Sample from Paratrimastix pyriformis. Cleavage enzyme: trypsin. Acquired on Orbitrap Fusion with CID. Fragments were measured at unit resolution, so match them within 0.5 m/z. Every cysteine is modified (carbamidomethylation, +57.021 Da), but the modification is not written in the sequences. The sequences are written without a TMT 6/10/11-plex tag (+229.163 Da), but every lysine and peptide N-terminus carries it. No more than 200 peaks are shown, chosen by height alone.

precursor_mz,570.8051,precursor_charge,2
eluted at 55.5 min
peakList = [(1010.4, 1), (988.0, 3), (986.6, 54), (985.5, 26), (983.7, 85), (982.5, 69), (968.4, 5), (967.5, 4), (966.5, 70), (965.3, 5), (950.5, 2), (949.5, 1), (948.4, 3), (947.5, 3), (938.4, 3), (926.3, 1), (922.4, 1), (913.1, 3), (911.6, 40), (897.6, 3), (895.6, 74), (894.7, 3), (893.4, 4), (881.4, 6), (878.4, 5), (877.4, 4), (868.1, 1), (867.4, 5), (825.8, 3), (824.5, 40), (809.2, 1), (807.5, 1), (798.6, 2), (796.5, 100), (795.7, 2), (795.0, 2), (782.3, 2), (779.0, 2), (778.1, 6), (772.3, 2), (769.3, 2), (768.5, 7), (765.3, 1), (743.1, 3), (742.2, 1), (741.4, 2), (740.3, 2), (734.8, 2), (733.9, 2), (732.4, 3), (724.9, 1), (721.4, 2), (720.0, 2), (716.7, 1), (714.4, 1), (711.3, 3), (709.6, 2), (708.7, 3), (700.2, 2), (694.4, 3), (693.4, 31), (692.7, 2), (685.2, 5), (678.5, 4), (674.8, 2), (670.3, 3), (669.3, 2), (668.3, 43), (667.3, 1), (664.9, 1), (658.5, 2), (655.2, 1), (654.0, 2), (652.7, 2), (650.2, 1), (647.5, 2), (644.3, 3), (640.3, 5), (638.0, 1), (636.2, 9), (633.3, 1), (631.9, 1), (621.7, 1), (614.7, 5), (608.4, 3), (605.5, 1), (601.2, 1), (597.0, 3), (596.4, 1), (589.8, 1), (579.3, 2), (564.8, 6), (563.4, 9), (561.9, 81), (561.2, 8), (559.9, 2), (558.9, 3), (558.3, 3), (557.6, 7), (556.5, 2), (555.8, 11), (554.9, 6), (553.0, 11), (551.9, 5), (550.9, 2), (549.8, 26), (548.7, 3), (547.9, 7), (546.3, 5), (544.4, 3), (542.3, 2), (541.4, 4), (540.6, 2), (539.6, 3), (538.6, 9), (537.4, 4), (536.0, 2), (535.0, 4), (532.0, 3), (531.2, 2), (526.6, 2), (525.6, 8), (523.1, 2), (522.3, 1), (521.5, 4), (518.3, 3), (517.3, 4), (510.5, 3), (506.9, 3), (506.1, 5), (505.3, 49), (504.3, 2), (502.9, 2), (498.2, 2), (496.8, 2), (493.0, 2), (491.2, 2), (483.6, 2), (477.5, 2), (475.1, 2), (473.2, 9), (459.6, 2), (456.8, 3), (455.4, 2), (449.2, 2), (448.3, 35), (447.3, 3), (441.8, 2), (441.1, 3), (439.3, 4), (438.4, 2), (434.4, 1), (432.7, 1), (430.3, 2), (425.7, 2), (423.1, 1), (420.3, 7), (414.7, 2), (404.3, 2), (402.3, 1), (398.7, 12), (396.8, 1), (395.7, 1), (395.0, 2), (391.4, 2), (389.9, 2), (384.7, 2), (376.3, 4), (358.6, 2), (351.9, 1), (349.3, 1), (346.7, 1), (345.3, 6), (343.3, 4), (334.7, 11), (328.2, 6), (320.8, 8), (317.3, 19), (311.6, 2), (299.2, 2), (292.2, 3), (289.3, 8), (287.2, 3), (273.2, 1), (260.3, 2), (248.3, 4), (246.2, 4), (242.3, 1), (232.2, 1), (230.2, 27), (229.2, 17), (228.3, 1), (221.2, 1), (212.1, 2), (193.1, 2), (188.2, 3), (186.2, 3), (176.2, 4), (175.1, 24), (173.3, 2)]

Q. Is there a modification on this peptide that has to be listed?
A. None to report.

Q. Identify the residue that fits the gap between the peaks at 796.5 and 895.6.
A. The two peaks differ by 99.1; this matches valine (V), residue mass 99.1.

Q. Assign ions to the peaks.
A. 175.1 (y1), 229.2 (y2-NH3), 246.2 (y2), 289.3 (a1), 317.3 (b1), 328.2 (y3-NH3), 345.3 (y3), 420.3 (a2), 430.3 (b2-H2O), 448.3 (b2), 449.2 (b2 13C), 473.2 (y4), 505.3 (b3), 561.9 (p-H2O++), 636.2 (y5), 668.3 (b4), 669.3 (b4 13C), 693.4 (y6), 694.4 (y6 13C), 796.5 (b5), 824.5 (y7), 895.6 (b6), 966.5 (b7), 967.5 (b7 13C)

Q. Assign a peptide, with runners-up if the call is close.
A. SMGYQVAR (99%)

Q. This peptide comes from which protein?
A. alkaline phosphatase (PAPYR_6924, A0ABQ8UGM5), residues 221 to 228.